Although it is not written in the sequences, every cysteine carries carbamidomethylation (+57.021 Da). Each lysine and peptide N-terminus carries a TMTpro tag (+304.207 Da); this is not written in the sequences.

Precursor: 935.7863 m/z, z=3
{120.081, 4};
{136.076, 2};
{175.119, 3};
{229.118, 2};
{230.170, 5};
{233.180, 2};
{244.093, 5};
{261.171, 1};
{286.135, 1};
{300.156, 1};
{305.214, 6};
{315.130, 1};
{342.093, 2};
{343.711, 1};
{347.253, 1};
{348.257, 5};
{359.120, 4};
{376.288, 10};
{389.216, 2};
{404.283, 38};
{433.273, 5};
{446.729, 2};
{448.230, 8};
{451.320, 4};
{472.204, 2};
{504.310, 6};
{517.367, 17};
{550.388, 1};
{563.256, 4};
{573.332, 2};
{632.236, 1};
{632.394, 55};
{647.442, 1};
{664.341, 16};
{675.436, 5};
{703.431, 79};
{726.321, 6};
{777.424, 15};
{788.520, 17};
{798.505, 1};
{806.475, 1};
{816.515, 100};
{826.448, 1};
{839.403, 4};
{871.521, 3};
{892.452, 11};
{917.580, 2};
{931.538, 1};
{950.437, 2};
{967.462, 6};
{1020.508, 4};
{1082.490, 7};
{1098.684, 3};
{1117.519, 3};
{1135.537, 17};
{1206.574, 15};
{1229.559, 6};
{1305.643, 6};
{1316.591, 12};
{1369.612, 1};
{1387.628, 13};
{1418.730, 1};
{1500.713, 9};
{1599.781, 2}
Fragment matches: 175.119 y_1, 448.230 y_3, 563.256 y_4, 726.321 y_5, 839.403 y_6, 967.462 y_7, 1082.490 y_8, 1229.559 y_9, 1316.591 y_10, 1387.628 y_11, 1500.713 y_12, 1599.781 y_13, 433.273 b_1, 504.310 b_2, 664.341 b_3, 777.424 b_4, 892.452 b_5, 1020.508 b_6, 1135.537 b_7, 1206.574 b_8, 1305.643 b_9, 1418.730 b_10, 950.437 y_7-NH3, 1369.612 y_11-H2O, 1117.519 b_7-H2O, 315.130 int QDA, 359.120 int DQD, 472.204 int LDQD, 120.081 immonium F, 136.076 immonium Y, 305.214 cleaved tag
First choice: QACLDQDAVIASFDQLYDAW[Oxidation]R
P(correct): 0.75
Could also be: something else - 0.25

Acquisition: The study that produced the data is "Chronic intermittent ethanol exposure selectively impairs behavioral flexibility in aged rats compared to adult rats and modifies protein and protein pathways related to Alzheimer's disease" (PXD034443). organism=Rattus norvegicus. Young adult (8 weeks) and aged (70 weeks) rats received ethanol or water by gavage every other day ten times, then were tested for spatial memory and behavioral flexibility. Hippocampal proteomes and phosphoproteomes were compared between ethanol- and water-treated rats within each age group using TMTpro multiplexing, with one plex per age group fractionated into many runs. Sample conditions: material: hippocampus; time: young adult (8 weeks old at start); tmt mix: ethanol gavage and water gavage rats; fraction: 22. The protease here was trypsin. Instrument = Q Exactive HF.